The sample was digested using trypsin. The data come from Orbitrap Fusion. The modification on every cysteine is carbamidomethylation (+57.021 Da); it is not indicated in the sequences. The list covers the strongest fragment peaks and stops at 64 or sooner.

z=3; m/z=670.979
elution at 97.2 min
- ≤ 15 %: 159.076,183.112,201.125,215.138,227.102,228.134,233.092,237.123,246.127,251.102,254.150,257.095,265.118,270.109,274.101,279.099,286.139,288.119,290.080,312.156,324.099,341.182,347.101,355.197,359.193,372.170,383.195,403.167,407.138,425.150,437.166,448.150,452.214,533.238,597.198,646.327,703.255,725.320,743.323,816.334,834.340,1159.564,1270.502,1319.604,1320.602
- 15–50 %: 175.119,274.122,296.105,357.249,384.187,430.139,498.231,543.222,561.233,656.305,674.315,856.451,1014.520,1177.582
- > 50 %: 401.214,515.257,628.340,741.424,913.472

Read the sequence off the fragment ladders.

Precursor: m/z 670.979; charge: 3+; neutral mass: 2009.915 Da.

y series, reading in from the C-terminus, initial value water plus a proton (19.018):
y1 175.119: +156.101 = R
y3 401.214: +226.095 = a gap that may be E + P (this step gives no order)
y4 515.257: +114.043 = N
y5 628.340: +113.083 = L/I
y6 741.424: +113.084 = L/I
y7 856.451: +115.027 = D
y8 913.472: +57.021 = G
y9 1014.520: +101.048 = T
y10 1177.582: +163.062 = Y
Intact peptide (MH+) less the final y ion: 833.34 = a gap, left open

From a start of one proton (1.007), the b ions read from the N-terminal end:
b2 274.122: +273.115 = a gap that may be C(+57.02) + L/I, or S + W (this step gives no order)
b3 403.167: +129.045 = E
b5 561.233: +158.066 = a gap that may be A + S, or G + T (this step gives no order)
b6 674.315: +113.082 = L/I
b7 834.340: +160.025 = C(+57.02)
b ion 1270.502: +436.162 = a gap, left open

What the steps support is <273.115>E<158.066>LCYTGDLLN<226.095>R; they leave the rest open. L stands for leucine or isoleucine, which have the same mass.

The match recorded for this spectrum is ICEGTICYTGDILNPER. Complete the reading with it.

- IC[+57.0215]: calculated 273.115, observed 273.115
- GT: calculated 158.069, observed 158.066
- PE: calculated 226.095, observed 226.095
The whole peptide comes to 2009.919 Da, against 2009.915 measured.

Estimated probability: 0.99
Peaks accounted for: 175.119 [y1], 401.214 [y3], 515.257 [y4], 628.340 [y5], 741.424 [y6], 856.451 [y7], 913.472 [y8], 1014.520 [y9], 1177.582 [y10], 274.122 [b2], 403.167 [b3], 561.233 [b5], 674.315 [b6], 834.340 [b7], 1270.502 [b11], 384.187 [y3-NH3], 498.231 [y4-NH3], 1159.564 [y10-H2O], 1319.604 [y11-H2O], 543.222 [b5-H2O], 656.305 [b6-H2O], 816.334 [b7-H2O], 246.127 [a2], 533.238 [a5], 159.076 [internal GT], 215.138 [internal TI], 227.102 [internal PE], 228.134 [internal LN], 237.123 [internal YT-CO], 265.118 [internal YT], 270.109 [internal EGT-H2O], 274.101 [internal TGD], 286.139 [internal GDI], 288.119 [internal EGT], 290.080 [internal CE], 296.105 [internal CY-CO], 324.099 [internal CY], 347.101 [internal CEG], 407.138 [internal CYT-H2O], 425.150 [internal CYT], 437.166 [internal YTGD], 448.150 [internal CEGT], 1320.602 [y11-H2O 13C]